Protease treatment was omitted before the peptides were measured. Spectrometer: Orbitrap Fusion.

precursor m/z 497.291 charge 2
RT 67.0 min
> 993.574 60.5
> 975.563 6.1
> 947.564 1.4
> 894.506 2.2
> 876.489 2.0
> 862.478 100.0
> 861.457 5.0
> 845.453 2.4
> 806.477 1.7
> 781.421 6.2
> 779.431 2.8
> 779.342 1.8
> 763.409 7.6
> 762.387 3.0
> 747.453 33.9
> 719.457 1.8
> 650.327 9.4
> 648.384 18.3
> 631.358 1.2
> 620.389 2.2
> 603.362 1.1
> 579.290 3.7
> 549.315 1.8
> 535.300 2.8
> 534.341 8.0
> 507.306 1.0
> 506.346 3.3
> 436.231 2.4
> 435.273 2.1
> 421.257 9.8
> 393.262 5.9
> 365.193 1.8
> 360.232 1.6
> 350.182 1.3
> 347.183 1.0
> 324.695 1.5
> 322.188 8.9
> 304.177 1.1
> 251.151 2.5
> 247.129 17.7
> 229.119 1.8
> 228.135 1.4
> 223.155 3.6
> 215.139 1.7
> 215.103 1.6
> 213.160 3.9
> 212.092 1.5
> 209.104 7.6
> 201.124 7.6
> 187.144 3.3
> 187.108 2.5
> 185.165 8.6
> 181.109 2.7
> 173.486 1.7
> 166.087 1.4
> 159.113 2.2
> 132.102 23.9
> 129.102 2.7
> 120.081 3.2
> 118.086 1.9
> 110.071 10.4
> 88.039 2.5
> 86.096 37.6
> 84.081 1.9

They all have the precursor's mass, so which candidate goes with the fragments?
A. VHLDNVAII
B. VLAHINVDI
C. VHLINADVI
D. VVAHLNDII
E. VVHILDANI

VLAHINVDI (B). Series b and y, matched ions: 4 for A, 11 for B, 6 for C, 3 for D and 3 for E.

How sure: 0.99
Identified fragments: imm L/I at 86.096 | imm D at 88.039 | imm H at 110.071 | y1 at 132.102 | int(AH-CO) at 181.109 | a2 at 185.165 | int(VD-CO) at 187.108 | int(AH) at 209.104 | b2 at 213.160 | int(VD) at 215.103 | int(HI-CO) at 223.155 | int(IN) at 228.135 | y2-H2O at 229.119 | y2 at 247.129 | int(HI) at 251.151 | int(LAH) at 322.188 | b6++ at 324.695 | y6-NH3++ at 347.183 | int(HIN) at 365.193 | a4 at 393.262 | b4 at 421.257 | int(LAHI) at 435.273 | int(AHIN) at 436.231 | a5 at 506.346 | b5 at 534.341 | a6 at 620.389 | b6-NH3 at 631.358 | b6 at 648.384 | a7 at 719.457 | b7 at 747.453 | y7-H2O at 763.409 | y7 at 781.421 | b8-NH3 at 845.453 | b8 at 862.478 | y8-H2O at 876.489 | y8 at 894.506 | prec at 993.574